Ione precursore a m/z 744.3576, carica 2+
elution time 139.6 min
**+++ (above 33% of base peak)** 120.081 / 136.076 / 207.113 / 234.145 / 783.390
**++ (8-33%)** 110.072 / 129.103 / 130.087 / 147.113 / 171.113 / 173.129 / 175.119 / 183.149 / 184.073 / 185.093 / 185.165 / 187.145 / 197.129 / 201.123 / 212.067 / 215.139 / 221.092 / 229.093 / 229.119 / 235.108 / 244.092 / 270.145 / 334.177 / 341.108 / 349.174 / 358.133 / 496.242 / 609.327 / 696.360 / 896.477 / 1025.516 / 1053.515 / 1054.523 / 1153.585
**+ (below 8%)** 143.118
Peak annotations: 120.08 immonium F, 129.10 y1-H2O, 130.09 y1-NH3, 147.11 y1, 173.13 internal LS-CO, 201.12 internal LS, 207.11 a2, 229.09 internal NN, 234.15 y2, 235.11 b2, 244.09 internal NE, 349.17 y3, 496.24 y4, 609.33 y5, 696.36 y6, 783.39 y7, 896.48 y8, 1025.52 y9
Call: SFNNELSSLFDSK (prob. 99%)
Mods: none | Mass error: +4.5 ppm | Cleavages seen: 10 of 12 | Protein match: CID domain-containing protein (nrd-1, O01864) | Position in protein: 8-20 | Measured neutral mass: 1486.701 Da | Residues the ladder does not order: S1-F2

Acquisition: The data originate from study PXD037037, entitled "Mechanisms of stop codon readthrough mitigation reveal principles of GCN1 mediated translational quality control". Species in the dataset: Caenorhabditis elegans and Homo sapiens. The enzyme used for digestion was trypsin. MS instrument: Q Exactive HF | fragmentation: HCD.